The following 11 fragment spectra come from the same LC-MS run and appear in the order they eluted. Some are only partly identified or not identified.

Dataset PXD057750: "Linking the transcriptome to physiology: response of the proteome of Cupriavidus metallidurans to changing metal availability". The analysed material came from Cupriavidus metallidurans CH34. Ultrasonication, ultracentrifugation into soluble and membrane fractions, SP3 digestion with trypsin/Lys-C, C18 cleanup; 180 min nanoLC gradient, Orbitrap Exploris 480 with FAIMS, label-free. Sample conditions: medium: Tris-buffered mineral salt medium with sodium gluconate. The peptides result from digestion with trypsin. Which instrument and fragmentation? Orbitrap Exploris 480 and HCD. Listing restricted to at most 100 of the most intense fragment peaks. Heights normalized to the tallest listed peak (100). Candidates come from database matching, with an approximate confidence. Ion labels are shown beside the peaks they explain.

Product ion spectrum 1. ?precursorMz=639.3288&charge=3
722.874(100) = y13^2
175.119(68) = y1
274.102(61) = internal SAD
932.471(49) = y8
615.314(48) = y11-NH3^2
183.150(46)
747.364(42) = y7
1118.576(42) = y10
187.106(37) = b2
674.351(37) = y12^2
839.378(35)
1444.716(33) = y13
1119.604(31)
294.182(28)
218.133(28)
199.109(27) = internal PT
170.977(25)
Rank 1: VSADVPTQSVK(cam)VESAADR (0.40); else none of these (0.60)

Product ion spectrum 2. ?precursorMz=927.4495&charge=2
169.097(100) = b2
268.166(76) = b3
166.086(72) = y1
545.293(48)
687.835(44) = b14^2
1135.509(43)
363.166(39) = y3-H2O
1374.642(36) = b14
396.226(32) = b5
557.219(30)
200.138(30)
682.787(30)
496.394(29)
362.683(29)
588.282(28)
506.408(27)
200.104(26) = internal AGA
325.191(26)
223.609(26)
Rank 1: APVAGATEKPSDSYVQSF (0.90)
Chemical formula: C82H124N20O29
Cleavages seen: 5 of 17

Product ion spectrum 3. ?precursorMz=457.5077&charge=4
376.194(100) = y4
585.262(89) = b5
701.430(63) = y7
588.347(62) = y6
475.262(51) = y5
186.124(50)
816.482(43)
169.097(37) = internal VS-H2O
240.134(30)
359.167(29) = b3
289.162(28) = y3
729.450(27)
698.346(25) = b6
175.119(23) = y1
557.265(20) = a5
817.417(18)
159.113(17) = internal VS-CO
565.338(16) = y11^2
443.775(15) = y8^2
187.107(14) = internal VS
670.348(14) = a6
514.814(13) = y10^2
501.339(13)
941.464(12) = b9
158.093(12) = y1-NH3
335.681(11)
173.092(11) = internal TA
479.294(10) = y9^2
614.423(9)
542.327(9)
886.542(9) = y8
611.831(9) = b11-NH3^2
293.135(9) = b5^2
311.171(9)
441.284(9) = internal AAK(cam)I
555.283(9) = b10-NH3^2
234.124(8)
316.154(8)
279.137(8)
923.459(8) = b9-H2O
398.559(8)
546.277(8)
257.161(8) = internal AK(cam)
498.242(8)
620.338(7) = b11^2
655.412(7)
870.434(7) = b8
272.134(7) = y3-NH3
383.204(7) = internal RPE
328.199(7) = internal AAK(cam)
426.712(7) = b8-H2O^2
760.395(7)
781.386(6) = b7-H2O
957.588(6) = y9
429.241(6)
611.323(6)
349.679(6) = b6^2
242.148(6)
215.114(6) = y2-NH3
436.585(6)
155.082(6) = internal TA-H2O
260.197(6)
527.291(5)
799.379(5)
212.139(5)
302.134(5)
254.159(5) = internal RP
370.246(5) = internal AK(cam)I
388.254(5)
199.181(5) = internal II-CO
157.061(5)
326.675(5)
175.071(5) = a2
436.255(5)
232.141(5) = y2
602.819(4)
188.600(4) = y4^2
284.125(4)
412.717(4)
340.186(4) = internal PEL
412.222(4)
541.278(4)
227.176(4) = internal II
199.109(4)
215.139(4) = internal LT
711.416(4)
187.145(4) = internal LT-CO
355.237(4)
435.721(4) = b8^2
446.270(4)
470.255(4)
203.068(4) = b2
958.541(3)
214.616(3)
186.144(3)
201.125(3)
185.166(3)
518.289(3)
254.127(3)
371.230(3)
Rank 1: SDRPELTAAK(cam)IIVSGGR (0.90)
Chemical formula: C77H135N25O26
Cleavages seen: 14 of 16

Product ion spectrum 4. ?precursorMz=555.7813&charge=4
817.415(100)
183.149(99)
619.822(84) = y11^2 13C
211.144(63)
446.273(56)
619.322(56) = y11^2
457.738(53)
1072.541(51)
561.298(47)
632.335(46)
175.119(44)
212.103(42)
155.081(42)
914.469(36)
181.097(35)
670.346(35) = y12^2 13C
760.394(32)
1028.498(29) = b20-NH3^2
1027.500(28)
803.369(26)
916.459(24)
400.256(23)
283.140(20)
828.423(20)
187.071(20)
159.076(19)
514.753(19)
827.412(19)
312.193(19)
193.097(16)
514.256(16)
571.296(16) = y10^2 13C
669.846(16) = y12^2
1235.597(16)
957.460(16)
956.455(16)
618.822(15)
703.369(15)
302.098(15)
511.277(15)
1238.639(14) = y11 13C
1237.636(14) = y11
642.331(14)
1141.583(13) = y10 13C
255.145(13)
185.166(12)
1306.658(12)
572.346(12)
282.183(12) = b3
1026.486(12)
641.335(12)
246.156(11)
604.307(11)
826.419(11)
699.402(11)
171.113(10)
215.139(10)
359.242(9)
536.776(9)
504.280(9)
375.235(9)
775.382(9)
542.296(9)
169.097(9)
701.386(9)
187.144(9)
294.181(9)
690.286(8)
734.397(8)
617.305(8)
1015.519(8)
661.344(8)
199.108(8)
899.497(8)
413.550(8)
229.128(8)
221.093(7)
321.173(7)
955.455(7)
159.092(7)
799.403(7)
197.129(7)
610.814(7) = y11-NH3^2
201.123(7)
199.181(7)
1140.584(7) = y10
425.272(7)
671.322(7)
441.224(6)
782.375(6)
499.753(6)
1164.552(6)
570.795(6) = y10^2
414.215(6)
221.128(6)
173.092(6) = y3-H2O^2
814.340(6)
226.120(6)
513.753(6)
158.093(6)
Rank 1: ALPAC(cam)ATPVTPGMKVFTNSEK as its M+1 isotope (0.35); else ALPAC(cam)ATPVTPGMKVFTN(deam)SEK (0.15); else none of these (0.50)

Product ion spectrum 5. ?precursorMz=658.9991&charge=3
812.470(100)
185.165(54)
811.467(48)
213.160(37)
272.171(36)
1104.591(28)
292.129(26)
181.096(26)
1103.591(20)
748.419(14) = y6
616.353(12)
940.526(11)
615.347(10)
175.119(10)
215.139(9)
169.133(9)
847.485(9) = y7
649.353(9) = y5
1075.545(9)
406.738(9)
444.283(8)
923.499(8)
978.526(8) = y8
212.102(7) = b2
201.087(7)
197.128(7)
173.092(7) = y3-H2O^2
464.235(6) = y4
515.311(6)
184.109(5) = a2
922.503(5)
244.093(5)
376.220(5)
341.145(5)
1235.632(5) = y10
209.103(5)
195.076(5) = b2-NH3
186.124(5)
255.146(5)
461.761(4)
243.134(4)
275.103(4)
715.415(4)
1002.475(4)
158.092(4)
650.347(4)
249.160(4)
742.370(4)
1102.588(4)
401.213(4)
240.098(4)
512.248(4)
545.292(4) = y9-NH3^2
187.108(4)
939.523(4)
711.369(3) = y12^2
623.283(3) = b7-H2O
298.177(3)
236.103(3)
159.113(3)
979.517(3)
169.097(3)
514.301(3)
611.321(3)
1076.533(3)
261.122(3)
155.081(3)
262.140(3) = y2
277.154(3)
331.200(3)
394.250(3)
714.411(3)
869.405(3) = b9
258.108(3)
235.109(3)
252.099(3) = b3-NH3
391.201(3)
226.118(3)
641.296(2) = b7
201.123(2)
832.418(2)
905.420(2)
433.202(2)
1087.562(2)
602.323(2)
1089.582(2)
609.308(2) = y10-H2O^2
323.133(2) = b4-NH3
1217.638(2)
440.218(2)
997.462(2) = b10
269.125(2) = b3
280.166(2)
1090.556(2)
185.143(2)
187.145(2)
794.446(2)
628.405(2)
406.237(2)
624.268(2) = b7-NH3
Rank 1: NPGADVSVEQMVVK(cam)TTDK (0.40); else none of these (0.60)

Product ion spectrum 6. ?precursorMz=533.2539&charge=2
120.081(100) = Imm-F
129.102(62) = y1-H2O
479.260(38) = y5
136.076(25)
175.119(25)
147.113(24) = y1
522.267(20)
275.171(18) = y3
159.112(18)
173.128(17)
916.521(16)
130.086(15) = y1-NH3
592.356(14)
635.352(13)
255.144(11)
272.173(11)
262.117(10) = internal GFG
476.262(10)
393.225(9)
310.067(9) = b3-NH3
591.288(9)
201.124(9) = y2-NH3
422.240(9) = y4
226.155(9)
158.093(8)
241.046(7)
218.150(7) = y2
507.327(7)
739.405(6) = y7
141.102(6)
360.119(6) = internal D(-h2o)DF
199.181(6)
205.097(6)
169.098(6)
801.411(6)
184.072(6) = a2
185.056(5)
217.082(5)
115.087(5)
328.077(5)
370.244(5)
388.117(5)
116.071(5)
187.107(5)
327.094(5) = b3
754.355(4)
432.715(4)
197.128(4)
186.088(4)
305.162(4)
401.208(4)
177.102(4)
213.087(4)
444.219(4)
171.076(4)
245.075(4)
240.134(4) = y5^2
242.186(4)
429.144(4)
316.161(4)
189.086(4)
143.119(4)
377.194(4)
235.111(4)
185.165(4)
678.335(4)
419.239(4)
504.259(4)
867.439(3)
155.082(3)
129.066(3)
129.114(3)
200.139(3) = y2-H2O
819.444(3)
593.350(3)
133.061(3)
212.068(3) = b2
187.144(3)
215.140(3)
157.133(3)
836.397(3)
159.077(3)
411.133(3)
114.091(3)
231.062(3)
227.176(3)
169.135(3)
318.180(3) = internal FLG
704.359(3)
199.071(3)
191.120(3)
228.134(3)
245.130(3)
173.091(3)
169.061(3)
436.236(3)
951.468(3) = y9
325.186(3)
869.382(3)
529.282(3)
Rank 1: ND(-h2o)DFLGFGAK (0.70); else NDD(-h2o)FLGFGAK (0.20)

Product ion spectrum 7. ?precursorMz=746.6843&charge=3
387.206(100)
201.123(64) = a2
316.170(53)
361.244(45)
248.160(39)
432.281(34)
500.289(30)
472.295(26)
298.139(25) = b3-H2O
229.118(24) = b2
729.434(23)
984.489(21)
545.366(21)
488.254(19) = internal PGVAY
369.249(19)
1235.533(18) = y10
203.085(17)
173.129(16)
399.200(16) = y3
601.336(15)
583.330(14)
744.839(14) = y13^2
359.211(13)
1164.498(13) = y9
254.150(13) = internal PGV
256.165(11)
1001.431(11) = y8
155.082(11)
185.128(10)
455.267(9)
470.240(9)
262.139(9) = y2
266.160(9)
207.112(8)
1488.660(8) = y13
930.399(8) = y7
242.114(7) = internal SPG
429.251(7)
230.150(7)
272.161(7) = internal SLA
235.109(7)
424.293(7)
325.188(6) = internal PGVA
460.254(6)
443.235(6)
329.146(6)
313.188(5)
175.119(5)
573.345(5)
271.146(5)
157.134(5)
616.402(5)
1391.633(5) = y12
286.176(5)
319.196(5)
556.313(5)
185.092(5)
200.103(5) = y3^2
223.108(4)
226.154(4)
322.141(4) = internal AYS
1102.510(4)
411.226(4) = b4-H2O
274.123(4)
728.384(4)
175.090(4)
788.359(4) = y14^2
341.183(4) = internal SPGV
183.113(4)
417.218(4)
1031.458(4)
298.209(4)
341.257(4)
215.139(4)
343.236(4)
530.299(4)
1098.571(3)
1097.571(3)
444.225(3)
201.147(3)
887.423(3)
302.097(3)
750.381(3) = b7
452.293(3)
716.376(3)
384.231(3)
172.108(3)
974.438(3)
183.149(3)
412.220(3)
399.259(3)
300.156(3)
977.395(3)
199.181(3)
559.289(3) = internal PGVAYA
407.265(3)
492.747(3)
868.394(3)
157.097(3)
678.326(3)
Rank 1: DLSLAYSPGVAYAC(cam)EEIHKD (0.99)
Chemical formula: C98H148N24O34S
Cleavages seen: 10 of 19

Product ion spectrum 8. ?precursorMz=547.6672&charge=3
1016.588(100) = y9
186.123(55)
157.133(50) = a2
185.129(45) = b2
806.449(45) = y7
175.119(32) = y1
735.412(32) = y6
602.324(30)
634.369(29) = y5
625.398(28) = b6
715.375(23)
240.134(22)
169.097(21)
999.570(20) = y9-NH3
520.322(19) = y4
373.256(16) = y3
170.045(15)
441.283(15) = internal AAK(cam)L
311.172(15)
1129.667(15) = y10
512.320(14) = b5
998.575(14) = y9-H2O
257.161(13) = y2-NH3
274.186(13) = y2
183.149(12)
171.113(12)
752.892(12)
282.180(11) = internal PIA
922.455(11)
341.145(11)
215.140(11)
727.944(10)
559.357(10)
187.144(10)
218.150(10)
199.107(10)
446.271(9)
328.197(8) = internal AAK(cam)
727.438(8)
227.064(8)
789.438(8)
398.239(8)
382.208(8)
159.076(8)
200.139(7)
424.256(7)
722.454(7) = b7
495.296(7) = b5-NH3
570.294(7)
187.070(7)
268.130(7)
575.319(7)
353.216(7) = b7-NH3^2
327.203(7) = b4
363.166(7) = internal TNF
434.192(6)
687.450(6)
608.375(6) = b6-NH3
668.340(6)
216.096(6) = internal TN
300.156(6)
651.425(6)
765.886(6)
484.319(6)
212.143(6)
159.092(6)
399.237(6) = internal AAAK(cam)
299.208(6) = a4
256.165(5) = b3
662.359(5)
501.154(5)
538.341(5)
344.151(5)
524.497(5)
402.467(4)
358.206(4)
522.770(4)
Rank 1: LAAAK(cam)LPIATNFVVR (0.85); else none of these (0.15)
Chemical formula: C76H129N21O19
Cleavages seen: 13 of 14

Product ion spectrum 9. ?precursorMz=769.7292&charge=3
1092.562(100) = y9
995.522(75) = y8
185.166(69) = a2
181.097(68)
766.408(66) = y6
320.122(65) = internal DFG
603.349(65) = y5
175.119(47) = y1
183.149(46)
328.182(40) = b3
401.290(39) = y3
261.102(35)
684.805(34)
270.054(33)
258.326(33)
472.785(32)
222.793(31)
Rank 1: LVDFGVEPVGNSPTQYSDLLR as its M+1 isotope (0.90)
Chemical formula: C103H160N26O34
Cleavages seen: 7 of 20

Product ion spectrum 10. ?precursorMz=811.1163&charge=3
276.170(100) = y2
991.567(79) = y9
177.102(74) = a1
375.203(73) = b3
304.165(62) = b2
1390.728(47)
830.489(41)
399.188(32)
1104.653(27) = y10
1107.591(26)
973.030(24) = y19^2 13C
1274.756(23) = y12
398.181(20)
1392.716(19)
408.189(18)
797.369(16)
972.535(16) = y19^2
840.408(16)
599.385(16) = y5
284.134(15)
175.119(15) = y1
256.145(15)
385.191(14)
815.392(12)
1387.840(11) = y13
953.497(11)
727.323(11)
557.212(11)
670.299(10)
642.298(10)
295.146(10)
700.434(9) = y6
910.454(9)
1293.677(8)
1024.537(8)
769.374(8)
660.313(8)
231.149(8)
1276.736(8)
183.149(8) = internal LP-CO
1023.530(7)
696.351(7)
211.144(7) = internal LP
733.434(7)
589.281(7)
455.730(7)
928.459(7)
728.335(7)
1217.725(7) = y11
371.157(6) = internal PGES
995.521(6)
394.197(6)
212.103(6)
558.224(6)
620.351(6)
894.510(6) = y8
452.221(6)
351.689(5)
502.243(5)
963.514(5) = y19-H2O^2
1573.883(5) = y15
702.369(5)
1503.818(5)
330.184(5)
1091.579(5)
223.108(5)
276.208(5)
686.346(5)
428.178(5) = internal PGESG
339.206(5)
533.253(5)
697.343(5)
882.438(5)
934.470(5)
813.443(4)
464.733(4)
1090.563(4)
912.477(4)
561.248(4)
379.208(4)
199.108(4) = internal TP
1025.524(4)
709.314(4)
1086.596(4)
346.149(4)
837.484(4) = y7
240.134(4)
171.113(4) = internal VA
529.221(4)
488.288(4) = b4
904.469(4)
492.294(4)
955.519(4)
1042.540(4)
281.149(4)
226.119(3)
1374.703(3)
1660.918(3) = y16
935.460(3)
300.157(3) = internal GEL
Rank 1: (cam)-FVALPGESGELGILPGHTPLITR (0.70); else none of these (0.30)

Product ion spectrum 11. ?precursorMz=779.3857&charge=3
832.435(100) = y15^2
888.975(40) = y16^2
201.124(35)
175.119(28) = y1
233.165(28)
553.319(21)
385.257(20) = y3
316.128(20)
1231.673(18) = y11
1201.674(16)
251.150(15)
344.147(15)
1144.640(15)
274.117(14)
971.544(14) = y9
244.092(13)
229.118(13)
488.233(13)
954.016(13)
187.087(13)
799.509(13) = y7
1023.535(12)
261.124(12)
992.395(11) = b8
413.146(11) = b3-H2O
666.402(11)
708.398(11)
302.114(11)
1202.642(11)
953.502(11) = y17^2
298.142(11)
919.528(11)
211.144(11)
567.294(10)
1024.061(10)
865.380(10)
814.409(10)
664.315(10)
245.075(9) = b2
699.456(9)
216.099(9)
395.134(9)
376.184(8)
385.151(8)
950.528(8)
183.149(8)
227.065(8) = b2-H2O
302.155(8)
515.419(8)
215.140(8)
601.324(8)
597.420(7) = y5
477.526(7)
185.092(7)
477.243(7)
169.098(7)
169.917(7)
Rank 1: EDWELPAELPYGDTTLVPLR plus a sodium ion in place of a proton (+21.982 Da), site not determined (0.90)